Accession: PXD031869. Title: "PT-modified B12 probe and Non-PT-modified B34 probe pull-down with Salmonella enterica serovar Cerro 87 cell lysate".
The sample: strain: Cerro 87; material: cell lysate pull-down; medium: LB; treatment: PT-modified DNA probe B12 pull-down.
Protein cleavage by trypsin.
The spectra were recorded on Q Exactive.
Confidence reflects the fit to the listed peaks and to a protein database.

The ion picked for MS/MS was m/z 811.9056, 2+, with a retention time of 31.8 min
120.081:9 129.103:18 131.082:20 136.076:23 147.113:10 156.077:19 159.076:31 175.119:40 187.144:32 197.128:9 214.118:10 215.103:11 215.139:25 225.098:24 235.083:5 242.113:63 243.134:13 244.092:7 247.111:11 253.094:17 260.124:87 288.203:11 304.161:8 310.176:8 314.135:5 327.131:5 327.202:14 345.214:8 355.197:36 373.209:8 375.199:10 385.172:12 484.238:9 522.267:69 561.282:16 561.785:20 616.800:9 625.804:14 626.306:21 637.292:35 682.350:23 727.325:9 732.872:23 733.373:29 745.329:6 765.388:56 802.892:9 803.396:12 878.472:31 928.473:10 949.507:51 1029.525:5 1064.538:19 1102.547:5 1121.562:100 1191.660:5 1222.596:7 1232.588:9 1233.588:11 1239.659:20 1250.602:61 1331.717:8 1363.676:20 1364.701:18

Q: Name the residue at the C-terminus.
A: Arginine (R).

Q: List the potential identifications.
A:
#1 SATLEGDAIKDFAER 0.99

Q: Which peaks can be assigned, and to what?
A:
* 175.119 = y1
* 304.161 = y2
* 375.199 = y3
* 522.267 = y4
* 637.292 = y5
* 765.388 = y6
* 878.472 = y7
* 949.507 = y8
* 1064.538 = y9
* 1121.562 = y10
* 561.282 = y10++
* 1250.602 = y11
* 625.804 = y11++
* 1363.676 = y12
* 682.350 = y12++
* 732.872 = y13++
* 159.076 = b2
* 260.124 = b3
* 373.209 = b4
* 745.329 = b8
* 1232.588 = y11-H2O
* 616.800 = y11-H2O++
* 242.113 = b3-H2O
* 355.197 = b4-H2O
* 484.238 = b5-H2O
* 727.325 = b8-H2O
* 131.082 = a2
* 345.214 = a4
* 802.892 = precursor-H2O++
* 803.396 = precursor-NH3++
* 187.144 = int TL-CO
* 197.128 = int TL-H2O
* 215.139 = int TL
* 243.134 = int LE
* 244.092 = int GDA
* 120.081 = imm. F
* 561.785 = y10++ M+1
* 626.306 = y11++ M+1
* 733.373 = y13++ M+1
* 1233.588 = y11-H2O M+1

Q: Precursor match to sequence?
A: The calculated m/z is 811.9047, so the error is +1.2 ppm.